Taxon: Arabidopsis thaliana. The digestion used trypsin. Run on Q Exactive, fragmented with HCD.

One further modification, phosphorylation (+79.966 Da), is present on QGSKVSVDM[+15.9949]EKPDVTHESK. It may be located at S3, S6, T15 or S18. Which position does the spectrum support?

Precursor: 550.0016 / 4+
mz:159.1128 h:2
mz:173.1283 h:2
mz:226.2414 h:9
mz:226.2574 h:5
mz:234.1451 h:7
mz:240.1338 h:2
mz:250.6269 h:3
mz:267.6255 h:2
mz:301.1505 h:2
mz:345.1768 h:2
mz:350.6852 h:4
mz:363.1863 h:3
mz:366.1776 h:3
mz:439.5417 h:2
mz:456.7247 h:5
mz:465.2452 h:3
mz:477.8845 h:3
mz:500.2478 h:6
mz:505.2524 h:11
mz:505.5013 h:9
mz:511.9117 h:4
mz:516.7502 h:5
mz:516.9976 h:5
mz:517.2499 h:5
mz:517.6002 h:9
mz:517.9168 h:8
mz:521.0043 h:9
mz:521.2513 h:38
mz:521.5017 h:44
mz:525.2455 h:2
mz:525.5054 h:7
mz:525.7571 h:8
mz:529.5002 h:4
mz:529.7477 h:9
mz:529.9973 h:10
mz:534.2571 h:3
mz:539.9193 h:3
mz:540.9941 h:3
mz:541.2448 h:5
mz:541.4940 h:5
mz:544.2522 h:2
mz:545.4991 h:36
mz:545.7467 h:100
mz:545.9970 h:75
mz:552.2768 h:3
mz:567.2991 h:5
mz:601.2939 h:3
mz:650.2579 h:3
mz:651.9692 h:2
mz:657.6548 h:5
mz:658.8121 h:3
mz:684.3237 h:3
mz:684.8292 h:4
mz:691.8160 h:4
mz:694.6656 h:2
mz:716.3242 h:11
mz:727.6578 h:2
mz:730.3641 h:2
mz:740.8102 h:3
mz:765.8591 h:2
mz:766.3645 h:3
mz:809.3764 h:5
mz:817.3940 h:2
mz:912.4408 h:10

A modification at S3 accounts for y14 3+ at 539.9193 and y14 2+ at 809.3764, whereas one at S6 does not. y8 2+ at 456.7247, y12 2+ at 716.3242 and y8 at 912.4408 can be matched with the modification on S3, but not with it on T15. Placement on S3 fits y2 at 234.1451, y12 2+ at 716.3242 and y8 at 912.4408; placement on S18 does not. The modification is assigned to S3: QGS[+79.9663]KVSVDM[+15.9949]EKPDVTHESK.

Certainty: 90%
Could also be: QGSKVS[+79.9663]VDM[+15.9949]EKPDVTHESK (5%)
Peak identities (best match):
mz,ion
234.1451,y2
250.6269,y4 2+
301.1505,y5 2+
345.1768,y3-H2O
350.6852,y6 2+
363.1863,y3
439.5417,y11 3+
456.7247,y8 2+
477.8845,y12 3+
500.2478,y4
525.5054,p-H3PO4 4+
525.7571,p-H3PO4 4+ isotope
539.9193,y14 3+
545.4991,p-H2O 4+
545.7467,p-NH3 4+
545.9970,p-NH3 4+ isotope
601.2939,y5
650.2579,b6-NH3
658.8121,y11 2+
684.3237,y12-CH4SO 2+
684.8292,y12-CH4SO 2+ isotope
716.3242,y12 2+
740.8102,b13-NH3 2+
765.8591,y13 2+
766.3645,y13 2+ isotope
809.3764,y14 2+
912.4408,y8